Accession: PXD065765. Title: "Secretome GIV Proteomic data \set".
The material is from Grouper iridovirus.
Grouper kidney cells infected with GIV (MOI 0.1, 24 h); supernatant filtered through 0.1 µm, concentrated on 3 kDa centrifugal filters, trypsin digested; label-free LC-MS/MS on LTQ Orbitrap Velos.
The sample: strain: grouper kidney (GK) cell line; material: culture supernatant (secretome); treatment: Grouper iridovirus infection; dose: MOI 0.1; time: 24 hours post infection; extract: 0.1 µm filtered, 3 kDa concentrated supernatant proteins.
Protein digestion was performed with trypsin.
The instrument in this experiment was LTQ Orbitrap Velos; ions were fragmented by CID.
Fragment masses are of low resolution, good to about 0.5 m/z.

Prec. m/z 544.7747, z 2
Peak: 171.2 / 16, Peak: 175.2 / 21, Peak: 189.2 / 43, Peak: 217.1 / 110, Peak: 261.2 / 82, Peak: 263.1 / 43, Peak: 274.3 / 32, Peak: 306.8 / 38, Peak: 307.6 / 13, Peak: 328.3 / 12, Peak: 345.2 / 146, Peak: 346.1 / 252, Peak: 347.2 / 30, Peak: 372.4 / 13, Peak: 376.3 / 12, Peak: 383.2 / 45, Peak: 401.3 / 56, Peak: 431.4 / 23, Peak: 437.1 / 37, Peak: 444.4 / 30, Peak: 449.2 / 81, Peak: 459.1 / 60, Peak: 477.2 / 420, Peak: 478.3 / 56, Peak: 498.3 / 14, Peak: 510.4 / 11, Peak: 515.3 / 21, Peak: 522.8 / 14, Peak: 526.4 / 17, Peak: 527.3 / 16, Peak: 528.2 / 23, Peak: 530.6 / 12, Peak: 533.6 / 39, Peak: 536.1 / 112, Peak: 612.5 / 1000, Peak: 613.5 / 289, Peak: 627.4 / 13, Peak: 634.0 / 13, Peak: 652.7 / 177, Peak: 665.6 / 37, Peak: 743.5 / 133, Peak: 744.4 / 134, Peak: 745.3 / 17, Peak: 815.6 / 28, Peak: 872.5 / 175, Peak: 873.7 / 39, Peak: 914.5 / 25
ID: TDEMPAVAVR (99%)
Mods: none | Calculated monoisotopic mass: 1087.5332 Da | Precursor error: +1.5 ppm | Intensity explained: 79% | Backbone bonds with an ion: 8 of 9 | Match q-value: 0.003 | Protein match: Sema domain-containing protein (GIV87, Q5GAC9) | Protein positions: 490-499 | Neutral mass: 1087.535 Da
What each peak is: y1 = 175.2 | a2 = 189.2 | b2 = 217.1 | y2 = 274.3 | y6++ = 306.8 | y3 = 345.2 | b3 = 346.1 | y4 = 444.4 | a4 = 449.2 | b4-H2O = 459.1 | b4 = 477.2 | b4 13C = 478.3 | y5 = 515.3 | p-H2O++ = 536.1 | y6 = 612.5 | y6 13C = 613.5 | y7 = 743.5 | b7 = 744.4 | b7 13C = 745.3 | y8 = 872.5 | b9 = 914.5